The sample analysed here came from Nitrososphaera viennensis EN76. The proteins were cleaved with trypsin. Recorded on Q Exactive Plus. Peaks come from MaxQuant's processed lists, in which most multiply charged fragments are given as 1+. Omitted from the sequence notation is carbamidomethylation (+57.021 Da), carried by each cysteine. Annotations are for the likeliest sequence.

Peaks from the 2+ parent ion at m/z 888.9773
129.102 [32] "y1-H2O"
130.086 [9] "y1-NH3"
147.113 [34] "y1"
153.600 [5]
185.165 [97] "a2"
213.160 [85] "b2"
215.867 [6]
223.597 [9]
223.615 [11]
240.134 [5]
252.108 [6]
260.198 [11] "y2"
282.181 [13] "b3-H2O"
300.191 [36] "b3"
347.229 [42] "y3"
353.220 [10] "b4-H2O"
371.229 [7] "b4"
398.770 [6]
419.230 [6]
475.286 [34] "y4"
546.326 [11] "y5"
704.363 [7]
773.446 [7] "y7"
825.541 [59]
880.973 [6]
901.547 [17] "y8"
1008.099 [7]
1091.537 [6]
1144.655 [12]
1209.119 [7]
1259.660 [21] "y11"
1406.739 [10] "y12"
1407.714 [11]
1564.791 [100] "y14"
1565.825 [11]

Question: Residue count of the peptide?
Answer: Its length is 16 residues.

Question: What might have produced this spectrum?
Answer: IVSAFDNEKNLAQSLK
Match confidence: 99%

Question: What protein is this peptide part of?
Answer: 4-phosphopantoate--beta-alanine ligase (NVIE_011900, A0A060HPG3), residues 225 to 240.

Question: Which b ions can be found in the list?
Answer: b2, b3 and b4.